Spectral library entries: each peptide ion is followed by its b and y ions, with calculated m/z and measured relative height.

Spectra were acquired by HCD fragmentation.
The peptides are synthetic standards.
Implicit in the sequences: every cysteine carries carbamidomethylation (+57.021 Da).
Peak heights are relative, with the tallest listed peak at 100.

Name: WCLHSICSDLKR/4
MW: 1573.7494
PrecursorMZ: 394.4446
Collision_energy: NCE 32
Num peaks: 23
175.119 79 y1
208.653 100 y3²⁺
266.166 4 y4²⁺
303.214 100 y2
309.682 7 y5²⁺
347.117 3 b2
372.526 18 y9³⁺
389.697 29 y6²⁺
399.192 2 b6²⁺
410.220 2 y10³⁺
416.298 58 y3
463.564 10 y11³⁺
489.755 11 y8²⁺
531.325 36 y4
558.285 24 y9²⁺
580.237 4 b9²⁺
614.827 2 y10²⁺
618.357 63 y5
684.292 1 b5
778.388 56 y6
797.376 1 b6
891.472 11 y7
978.504 17 y8

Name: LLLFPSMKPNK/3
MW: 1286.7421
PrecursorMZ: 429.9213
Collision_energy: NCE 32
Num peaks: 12
147.113 5 y1
227.175 37 b2
261.156 11 y2
352.692 4 y6²⁺
358.208 38 y3
401.218 100 y7²⁺
474.752 17 y8²⁺
486.303 8 y4
617.344 11 y5
704.376 29 y6
801.429 62 y7
948.497 6 y8

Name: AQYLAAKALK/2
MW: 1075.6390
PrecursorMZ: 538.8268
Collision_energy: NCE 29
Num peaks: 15
147.113 12 y1
200.103 90 b2
260.197 4 y2
331.234 7 y3
357.747 1 y7²⁺
363.166 28 b3
439.279 17 y8²⁺
459.329 7 y4
476.250 4 b4
503.308 8 y9²⁺
601.403 45 y6
714.487 43 y7
817.457 6 b8
877.551 100 y8
930.541 5 b9

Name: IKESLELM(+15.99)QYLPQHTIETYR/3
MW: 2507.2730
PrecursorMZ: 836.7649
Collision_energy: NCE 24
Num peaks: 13
242.186 57 b2
371.229 29 b3
572.791 100 y9²⁺
629.333 14 y10²⁺
782.404 29 y6
848.412 29 y13²⁺
904.954 29 y14²⁺
919.463 14 y7
969.475 29 y15²⁺
1069.533 29 y17²⁺
1134.054 57 y18²⁺
1144.575 86 y9
1364.713 29 b11

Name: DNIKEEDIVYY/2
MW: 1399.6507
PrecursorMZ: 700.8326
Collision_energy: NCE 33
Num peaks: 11
182.081 48 y1
230.077 24 b2
343.161 12 b3
345.145 100 y2
422.688 3 b7²⁺
471.256 3 b4
600.299 9 b5
729.341 9 b6
844.368 24 b7
957.452 18 b8
1056.521 12 b9

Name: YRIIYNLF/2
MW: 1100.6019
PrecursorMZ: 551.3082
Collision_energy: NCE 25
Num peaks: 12
166.086 49 y1
279.170 15 y2
320.172 2 b2
393.213 1 y3
412.227 18 b6²⁺
433.256 2 b3
468.769 9 b7²⁺
546.340 26 b4
556.277 1 y4
709.403 19 b5
823.446 100 b6
936.530 66 b7

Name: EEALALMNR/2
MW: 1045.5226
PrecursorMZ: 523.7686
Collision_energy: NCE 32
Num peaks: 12
175.119 6 y1
259.092 19 b2
289.162 7 y2
330.130 15 b3
359.207 1 y6²⁺
420.202 33 y3
443.214 2 b4
533.286 56 y4
604.324 100 y5
717.408 27 y6
788.445 36 y7
917.487 2 y8

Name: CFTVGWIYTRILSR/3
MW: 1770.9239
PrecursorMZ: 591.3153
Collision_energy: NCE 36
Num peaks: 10
175.119 25 y1
308.106 12 b2
409.154 11 b3
454.769 4 y7²⁺
511.311 4 y8²⁺
604.351 11 y9²⁺
632.862 73 y10²⁺
682.396 52 y11²⁺
732.920 100 y12²⁺
806.454 17 y13²⁺

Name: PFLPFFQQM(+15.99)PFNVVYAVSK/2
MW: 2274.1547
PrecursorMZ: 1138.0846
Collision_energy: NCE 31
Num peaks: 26
147.113 5 y1
234.145 32 y2
245.128 100 b2
333.213 17 y3
358.213 37 b3
404.250 27 y4
455.265 5 b4
567.314 30 y5
602.334 9 b5
666.382 15 y6
749.402 12 b6
765.451 4 y7
837.421 1 y14²⁺
877.461 6 b7
879.493 6 y8
959.482 22 y16²⁺
1005.519 6 b8
1016.024 3 y17²⁺
1026.562 1 y9
1089.558 3 y18²⁺
1123.615 44 y10
1152.555 10 b9
1270.650 10 y11
1398.709 6 y12
1510.719 3 b12
1526.767 3 y13

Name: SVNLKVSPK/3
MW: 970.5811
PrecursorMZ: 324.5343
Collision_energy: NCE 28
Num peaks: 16
147.113 49 y1
187.108 31 b2
244.166 81 y2
279.684 9 y5²⁺
301.151 13 b3
331.198 64 y3
336.226 25 y6²⁺
393.248 85 y7²⁺
414.235 4 b4
430.266 57 y4
442.782 31 y8²⁺
542.330 23 b5
558.361 100 y5
641.398 11 b6
671.445 48 y6
785.488 16 y7

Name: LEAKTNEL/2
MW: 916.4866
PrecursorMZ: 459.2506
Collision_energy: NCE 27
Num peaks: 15
132.102 20 y1
243.134 53 b2
261.145 2 y2
314.171 4 b3
329.182 3 b6²⁺
375.187 1 y3
393.703 6 b7²⁺
442.266 1 b4
476.235 5 y4
543.314 1 b5
604.330 10 y5
657.357 15 b6
675.367 100 y6
786.399 34 b7
804.410 46 y7